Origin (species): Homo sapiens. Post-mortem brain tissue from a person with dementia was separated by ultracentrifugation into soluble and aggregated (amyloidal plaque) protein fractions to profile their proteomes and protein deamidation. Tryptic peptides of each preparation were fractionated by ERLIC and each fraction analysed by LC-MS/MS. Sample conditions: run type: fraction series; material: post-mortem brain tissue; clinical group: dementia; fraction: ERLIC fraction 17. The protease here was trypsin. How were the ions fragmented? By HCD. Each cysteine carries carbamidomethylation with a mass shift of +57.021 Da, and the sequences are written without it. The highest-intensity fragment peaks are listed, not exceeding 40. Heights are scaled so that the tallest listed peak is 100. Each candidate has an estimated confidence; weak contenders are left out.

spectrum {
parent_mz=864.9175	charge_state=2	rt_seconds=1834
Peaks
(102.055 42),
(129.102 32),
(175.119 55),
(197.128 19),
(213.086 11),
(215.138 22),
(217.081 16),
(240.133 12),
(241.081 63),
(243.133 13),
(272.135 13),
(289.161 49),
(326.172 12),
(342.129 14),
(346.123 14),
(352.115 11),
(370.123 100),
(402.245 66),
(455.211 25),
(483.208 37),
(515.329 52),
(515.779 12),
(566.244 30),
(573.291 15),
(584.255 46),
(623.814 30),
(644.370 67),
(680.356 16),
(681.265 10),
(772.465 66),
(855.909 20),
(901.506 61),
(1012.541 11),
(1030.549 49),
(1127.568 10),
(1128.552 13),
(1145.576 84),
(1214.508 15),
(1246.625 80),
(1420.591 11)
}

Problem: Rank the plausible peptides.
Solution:
- (pyro)-QEELTDEEKEIINR	confident, 99%

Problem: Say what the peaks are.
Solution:
mz,ion
175.119,y1 +R
289.161,y2 +N
402.245,y3 +I
515.329,y4 +I
644.370,y5 +E
772.465,y6 +K
901.506,y7 +E
1030.549,y8 +E
515.779,y8^2+
1145.576,y9 +D
573.291,y9^2+
1246.625,y10 +T
623.814,y10^2+
680.356,y11^2+ +L
241.081,b2 +(pyro)-QE
370.123,b3 +E
483.208,b4 +L
584.255,b5 +T
1214.508,b10
272.135,y2-NH3
1012.541,y8-H2O
1127.568,y9-H2O
1128.552,y9-NH3
352.115,b3-H2O
566.244,b5-H2O
681.265,b6-H2O
213.086,a2
342.129,a3
455.211,a4
855.909,precursor-H2O^2+
197.128,internal LT-H2O
215.138,internal LT
217.081,internal TD
243.133,internal EL
346.123,internal TDE
102.055,imm(E)

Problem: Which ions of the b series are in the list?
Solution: b2, b3, b4, b5 and b10.

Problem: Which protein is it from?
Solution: Rabphilin-3A (RPH3A, Q9Y2J0), residues 47 to 60.